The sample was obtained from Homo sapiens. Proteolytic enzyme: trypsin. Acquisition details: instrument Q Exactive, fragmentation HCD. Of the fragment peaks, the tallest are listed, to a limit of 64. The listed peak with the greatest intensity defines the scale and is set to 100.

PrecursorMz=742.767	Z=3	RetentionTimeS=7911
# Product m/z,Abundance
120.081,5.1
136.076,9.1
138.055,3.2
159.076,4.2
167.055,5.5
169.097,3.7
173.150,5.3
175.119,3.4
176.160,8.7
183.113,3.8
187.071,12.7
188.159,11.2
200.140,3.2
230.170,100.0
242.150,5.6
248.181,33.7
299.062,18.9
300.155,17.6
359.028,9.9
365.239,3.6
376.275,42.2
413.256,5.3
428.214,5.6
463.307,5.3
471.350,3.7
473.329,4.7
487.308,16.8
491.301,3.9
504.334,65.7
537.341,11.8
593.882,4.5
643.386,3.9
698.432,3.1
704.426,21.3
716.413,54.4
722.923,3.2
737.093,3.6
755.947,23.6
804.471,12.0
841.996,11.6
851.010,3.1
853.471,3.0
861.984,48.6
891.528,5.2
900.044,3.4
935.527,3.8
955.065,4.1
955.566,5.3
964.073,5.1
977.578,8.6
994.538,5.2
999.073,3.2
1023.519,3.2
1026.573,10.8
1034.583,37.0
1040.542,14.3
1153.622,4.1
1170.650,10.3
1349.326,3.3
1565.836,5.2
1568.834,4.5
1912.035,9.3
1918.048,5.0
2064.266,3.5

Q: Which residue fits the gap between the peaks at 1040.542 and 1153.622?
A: Difference 113.080, in line with leucine or isoleucine (L/I) (residue mass 113.084).

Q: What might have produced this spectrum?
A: DAIQVVREELK[+229.1629]PDQK[+229.1629] (0.99)

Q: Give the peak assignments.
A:
- y1+, 376.275
- y2+, 504.334
- y4+, 716.413
- y5++, 537.341
- y6++, 593.882
- y8++, 722.923
- y11++, 900.044
- y12++, 964.073
- y14+++, 704.426
- b2+, 187.071
- b3+, 300.155
- b4+, 428.214
- b9+, 1040.542
- b10+, 1153.622
- b11++, 755.947
- b12++, 804.471
- b13++, 861.984
- y2-NH3+, 487.308
- y10-NH3++, 841.996
- y11-NH3++, 891.528
- y12-H2O++, 955.065
- y12-NH3++, 955.566
- b9-NH3+, 1023.519
- b13-NH3++, 853.471
- a2+, 159.076
- p-NH3+++, 737.093
- internal IQ, 242.150
- internal LK[+229.1629], 471.350
- cleaved tag, 230.170